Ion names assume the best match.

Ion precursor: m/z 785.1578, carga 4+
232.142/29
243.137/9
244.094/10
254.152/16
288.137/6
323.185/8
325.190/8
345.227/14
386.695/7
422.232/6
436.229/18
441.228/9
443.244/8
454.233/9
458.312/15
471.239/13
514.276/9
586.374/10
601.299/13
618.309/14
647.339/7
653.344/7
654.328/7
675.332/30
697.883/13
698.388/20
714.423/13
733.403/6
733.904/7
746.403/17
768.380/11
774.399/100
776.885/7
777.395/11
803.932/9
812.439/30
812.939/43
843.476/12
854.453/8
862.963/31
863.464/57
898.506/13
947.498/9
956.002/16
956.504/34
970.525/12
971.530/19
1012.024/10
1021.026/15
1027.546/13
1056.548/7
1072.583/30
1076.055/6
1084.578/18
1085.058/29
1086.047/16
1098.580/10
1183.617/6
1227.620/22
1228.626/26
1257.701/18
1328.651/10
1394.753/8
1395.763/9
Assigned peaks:
m/z 232.142: y2
m/z 254.152: internal GVP
m/z 288.137: internal WT
m/z 323.185: internal HK[Carbamidomethyl]
m/z 325.190: internal PVGA
m/z 345.227: y3
m/z 436.229: b8^2
m/z 441.228: internal HFGV
m/z 443.244: a4
m/z 454.233: internal PVGAE
m/z 458.312: y4
m/z 471.239: b4
m/z 514.276: b10^2
m/z 586.374: y5
m/z 618.309: b5
m/z 647.339: a6
m/z 675.332: b6
m/z 697.883: y11^2
m/z 698.388: y11^2 iso1
m/z 733.403: y12^2
m/z 733.904: y12^2 iso1
m/z 746.403: a7
m/z 774.399: b7
m/z 803.932: y14-17^2
m/z 812.439: y14^2
m/z 812.939: y14^2 iso1
m/z 843.476: y7
m/z 854.453: y15-17^2
m/z 862.963: y15^2
m/z 863.464: y15^2 iso1
m/z 947.498: y16-17^2
m/z 956.002: y16^2
m/z 956.504: y16^2 iso1
m/z 970.525: b9
m/z 971.530: y8
m/z 1027.546: b10
m/z 1072.583: y9
m/z 1098.580: b11
m/z 1227.620: b12
m/z 1228.626: b12 iso1
m/z 1257.701: y10
m/z 1394.753: y11
m/z 1395.763: y11 iso1
Top candidate: VAYHFGVPVGAEWTGTAHK[Carbamidomethyl]TQEQQLIGR [probable]
Intensity explained: 78%; Bond coverage: 21 of 27; Neutral mass: 3136.602 Da; Order not shown by the fragments: V1-H4, G15-T16, E22-Q23, G27-R28

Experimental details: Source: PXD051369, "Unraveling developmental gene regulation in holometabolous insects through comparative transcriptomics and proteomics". The sample comes from Bombyx mori. Sample details: material: whole animal; time: egg, freshly laid (white); stage: egg. Enzyme: trypsin. Note that the data were acquired on Orbitrap Exploris 480 with HCD fragmentation.